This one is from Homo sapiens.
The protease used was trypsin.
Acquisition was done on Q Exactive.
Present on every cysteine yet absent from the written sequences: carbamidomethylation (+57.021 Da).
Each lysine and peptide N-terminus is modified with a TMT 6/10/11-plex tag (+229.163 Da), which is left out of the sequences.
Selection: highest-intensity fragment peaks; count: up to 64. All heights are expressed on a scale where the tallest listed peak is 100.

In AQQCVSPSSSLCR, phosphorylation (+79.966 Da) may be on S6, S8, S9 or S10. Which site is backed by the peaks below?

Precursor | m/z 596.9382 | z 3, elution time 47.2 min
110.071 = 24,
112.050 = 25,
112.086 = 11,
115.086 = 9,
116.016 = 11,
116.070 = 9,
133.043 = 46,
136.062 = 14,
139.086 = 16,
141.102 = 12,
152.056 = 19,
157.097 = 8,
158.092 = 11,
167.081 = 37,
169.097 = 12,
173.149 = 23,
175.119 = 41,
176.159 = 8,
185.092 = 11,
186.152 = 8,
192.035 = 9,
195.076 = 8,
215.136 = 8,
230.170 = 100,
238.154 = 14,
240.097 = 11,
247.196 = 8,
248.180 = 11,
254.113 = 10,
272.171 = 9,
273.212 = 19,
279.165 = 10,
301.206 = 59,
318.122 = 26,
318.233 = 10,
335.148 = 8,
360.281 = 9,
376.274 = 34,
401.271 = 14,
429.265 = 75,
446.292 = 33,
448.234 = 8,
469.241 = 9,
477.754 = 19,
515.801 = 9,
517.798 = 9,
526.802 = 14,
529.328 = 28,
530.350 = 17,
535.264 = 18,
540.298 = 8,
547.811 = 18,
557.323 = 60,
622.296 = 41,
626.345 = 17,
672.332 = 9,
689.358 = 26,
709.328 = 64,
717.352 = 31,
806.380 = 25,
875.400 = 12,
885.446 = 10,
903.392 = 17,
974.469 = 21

Result: site S6, AQQCVS(+79.97)PSSSLCR. Localization to S6 is in line with y6 at 709.328 and y7 at 806.380; localization to S8 is not. It is S6, and not S9, that fits y5 at 622.296, y6 at 709.328 and y7 at 806.380. On the basis of y5 at 622.296, y6 at 709.328 and y7 at 806.380, the site that fits is S6, not S10.

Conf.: 99%
Marked peaks: {"112.086": "immonium R-NH3", "133.043": "immonium C(cam)", "157.097": "internal PS-CO", "158.092": "y1-NH3", "167.081": "internal PS-H2O", "175.119": "y1", "185.092": "internal PS", "230.170": "whole tag", "273.212": "a1", "301.206": "b1", "318.122": "y2-NH3", "335.148": "y2", "401.271": "a2", "429.265": "b2", "448.234": "y3", "529.328": "a3", "535.264": "y4", "540.298": "b3-NH3", "557.323": "b3", "622.296": "y5", "689.358": "a4", "709.328": "y6", "717.352": "b4", "806.380": "y7", "875.400": "y8-H3PO4", "885.446": "b6-H3PO4", "974.469": "y9-H3PO4"}